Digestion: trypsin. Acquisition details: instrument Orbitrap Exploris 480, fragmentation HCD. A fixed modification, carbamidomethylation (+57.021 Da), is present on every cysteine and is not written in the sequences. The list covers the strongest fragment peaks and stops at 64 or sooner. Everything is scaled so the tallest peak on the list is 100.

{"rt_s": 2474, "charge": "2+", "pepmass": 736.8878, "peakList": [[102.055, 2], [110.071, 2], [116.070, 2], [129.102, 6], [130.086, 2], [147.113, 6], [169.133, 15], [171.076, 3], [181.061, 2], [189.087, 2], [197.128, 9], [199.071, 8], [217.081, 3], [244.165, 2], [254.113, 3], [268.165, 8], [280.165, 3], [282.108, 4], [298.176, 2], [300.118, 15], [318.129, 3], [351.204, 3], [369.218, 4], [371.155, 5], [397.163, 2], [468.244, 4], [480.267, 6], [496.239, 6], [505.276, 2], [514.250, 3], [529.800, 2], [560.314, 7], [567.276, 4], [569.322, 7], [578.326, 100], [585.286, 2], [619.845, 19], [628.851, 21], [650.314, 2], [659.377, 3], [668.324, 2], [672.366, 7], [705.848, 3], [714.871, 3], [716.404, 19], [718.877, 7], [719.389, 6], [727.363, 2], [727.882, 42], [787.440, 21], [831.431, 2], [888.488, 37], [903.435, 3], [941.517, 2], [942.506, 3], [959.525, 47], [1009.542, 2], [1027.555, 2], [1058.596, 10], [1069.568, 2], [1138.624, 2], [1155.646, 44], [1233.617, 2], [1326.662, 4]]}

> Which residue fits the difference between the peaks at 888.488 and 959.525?
The gap equals 71.037 and corresponds to alanine (A), which has a residue mass of 71.037.

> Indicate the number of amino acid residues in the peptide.
Residues: 14.

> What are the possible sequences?
ESTPVATAGVRQEK
Estimated confidence: 99%
Not ruled out: -

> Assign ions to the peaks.
a1+	102.06
y1-H2O+	129.10
y1-NH3+	130.09
y1+	147.11
internal PV-CO	169.13
a2+	189.09
internal PV	197.13
b2-H2O+	199.07
b2+	217.08
internal PVA	268.17
internal TPV-H2O	280.17
internal TPV	298.18
b3-H2O+	300.12
b3+	318.13
y9++	480.27
b5-H2O+	496.24
b5+	514.25
y10++	529.80
y4+	560.31
b6-H2O+	567.28
y11-H2O++	569.32
y11++	578.33
b6+	585.29
y12-H2O++	619.85
y12++	628.85
y5+	659.38
b7-H2O+	668.32
y13++	672.37
y6+	716.40
precursor-H2O++	727.88
y7+	787.44
y8+	888.49
y9-H2O+	941.52
y9-NH3+	942.51
y9+	959.53
y10+	1058.60
b11+	1069.57
y11-NH3+	1138.62
y11+	1155.65
b13+	1326.66